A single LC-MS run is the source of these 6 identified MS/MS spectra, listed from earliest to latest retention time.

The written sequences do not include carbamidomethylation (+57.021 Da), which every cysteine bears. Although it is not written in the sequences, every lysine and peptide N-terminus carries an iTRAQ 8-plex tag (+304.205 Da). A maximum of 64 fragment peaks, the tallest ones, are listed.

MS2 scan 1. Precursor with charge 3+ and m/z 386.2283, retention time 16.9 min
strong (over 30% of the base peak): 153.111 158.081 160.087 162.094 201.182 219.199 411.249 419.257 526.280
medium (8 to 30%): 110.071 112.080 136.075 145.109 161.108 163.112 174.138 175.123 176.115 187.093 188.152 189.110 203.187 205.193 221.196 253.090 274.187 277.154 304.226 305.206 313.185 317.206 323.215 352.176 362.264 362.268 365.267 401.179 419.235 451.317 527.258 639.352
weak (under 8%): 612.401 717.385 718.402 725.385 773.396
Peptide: NVIDHVR
Chance of being right: 99%
Other candidates: none in contention
Cleavages seen: 5 of 6
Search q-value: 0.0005
Organism: Felis catus
Precursor neutral mass: 1155.663 Da
Peaks accounted for:
110.07  immonium H
274.19  y_2
411.25  y_3
419.26  b_1
526.28  y_4
639.35  y_5

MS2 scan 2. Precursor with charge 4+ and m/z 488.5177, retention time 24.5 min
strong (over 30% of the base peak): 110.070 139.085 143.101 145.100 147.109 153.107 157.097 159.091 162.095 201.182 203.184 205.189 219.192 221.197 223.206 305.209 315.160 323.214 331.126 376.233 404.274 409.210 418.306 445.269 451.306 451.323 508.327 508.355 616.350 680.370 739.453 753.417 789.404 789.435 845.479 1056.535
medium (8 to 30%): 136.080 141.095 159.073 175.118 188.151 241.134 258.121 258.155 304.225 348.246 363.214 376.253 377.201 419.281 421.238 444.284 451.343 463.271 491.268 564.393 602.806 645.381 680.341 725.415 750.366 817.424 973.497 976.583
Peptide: LM[+15.9949]DHVGTEPSIK
Chance of being right: 90%
Other candidates: none in contention
Cleavages seen: 5 of 11
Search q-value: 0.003
Organism: Felis catus
Precursor neutral mass: 1950.042 Da
Peaks accounted for:
110.07  immonium H
409.21  b_4++
451.32  y_1
564.39  y_2
680.37  b_3
753.42  b_4-CH4SO
817.42  b_4
973.50  b_6
1056.54  b_7-H2O

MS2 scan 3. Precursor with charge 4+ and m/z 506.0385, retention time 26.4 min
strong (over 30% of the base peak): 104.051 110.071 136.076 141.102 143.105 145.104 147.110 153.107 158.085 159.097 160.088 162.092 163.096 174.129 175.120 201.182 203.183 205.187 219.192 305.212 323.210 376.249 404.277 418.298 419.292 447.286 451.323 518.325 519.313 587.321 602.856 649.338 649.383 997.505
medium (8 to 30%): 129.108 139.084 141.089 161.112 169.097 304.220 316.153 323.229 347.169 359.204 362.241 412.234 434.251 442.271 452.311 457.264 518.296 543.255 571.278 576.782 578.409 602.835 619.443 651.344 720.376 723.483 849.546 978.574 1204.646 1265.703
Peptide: AAAMAPPEEELKR
Chance of being right: 99%
Other candidates: none in contention
Cleavages seen: 5 of 12
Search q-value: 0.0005
Organism: Felis catus
Precursor neutral mass: 2020.125 Da
Peaks accounted for:
104.05  immonium M
175.12  y_1
305.21  intact tag
376.25  b_1
419.29  a_2
447.29  b_2
518.33  b_3
849.55  y_4

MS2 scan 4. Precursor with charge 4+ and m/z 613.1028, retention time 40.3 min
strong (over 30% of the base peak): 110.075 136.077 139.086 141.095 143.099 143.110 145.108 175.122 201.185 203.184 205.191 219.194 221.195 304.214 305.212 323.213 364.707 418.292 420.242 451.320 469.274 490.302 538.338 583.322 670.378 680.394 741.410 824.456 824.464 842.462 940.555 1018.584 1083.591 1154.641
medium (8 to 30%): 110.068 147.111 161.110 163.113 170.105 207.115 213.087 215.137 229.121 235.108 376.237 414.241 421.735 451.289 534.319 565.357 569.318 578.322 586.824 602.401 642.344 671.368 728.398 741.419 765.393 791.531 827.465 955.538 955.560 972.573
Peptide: TQHGVLSQQFVELINK
Chance of being right: 99%
Other candidates: none in contention
Cleavages seen: 10 of 15
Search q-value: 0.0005
Organism: Felis catus
Precursor neutral mass: 2448.382 Da
Peaks accounted for:
305.21  intact tag
364.71  b_4++
414.24  b_5++
451.32  y_1
534.32  b_2
565.36  y_2
569.32  b_8-H2O++
578.32  b_8++
642.34  b_9++
671.37  b_3
728.40  b_4
791.53  y_4
827.47  b_5
940.56  b_6

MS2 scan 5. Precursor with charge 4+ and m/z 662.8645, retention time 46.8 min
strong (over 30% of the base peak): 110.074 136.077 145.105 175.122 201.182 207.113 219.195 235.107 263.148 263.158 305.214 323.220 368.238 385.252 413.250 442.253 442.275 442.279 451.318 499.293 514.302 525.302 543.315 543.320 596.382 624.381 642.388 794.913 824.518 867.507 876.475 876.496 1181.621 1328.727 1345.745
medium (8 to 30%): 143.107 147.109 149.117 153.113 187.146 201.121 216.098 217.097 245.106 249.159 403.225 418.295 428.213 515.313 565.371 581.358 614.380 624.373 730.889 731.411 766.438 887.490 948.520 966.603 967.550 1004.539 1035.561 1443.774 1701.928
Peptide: HTVYAALQDFSQVTLREPLR
Chance of being right: 99%
Other candidates: none in contention
Cleavages seen: 12 of 19
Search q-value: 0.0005
Organism: Felis catus
Precursor neutral mass: 2647.429 Da
Peaks accounted for:
110.07  immonium H
136.08  immonium Y
175.12  y_1
207.11  int YA-CO
216.10  int SQ
235.11  int YA
263.16  b_2-H2O++
305.21  intact tag
385.25  y_3
403.23  b_4++
428.21  int ALQD
442.28  b_1
514.30  y_4
525.30  b_2-H2O
543.32  b_2
624.38  b_3-H2O
642.39  b_3
730.89  y_12++
794.91  y_13++
867.51  y_7-NH3
876.50  b_5
1328.73  y_11-NH3
1345.75  y_11
1443.77  y_12-NH3
1701.93  y_14

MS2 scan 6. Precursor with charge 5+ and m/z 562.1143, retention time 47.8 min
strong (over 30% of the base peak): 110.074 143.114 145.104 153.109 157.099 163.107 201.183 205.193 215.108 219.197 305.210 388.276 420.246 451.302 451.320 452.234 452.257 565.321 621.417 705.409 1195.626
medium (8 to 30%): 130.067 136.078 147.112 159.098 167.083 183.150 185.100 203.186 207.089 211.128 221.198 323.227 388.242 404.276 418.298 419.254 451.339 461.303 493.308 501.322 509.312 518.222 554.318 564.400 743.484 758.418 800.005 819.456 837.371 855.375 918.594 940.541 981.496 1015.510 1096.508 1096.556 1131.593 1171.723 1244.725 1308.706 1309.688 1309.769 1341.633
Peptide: M[+15.9949]LISSEDVLHSWAVPSLGLK
Chance of being right: 90%
Other candidates: none in contention
Cleavages seen: 9 of 19
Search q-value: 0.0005
Precursor neutral mass: 2805.535 Da
Peaks accounted for:
451.32  y_1
452.26  b_1
564.40  y_2
565.32  b_2
621.42  y_3
918.59  y_6
1096.56  b_7
1195.63  b_8
1308.71  b_9

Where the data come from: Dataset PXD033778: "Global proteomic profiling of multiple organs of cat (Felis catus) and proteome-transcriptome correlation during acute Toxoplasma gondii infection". Origin (species): Felis catus. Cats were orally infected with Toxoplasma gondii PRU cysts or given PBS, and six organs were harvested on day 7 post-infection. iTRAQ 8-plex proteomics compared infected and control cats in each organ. Sample conditions: time: 7 days post-infection. Digestion was done with trypsin. Instrument for these spectra: TripleTOF 5600.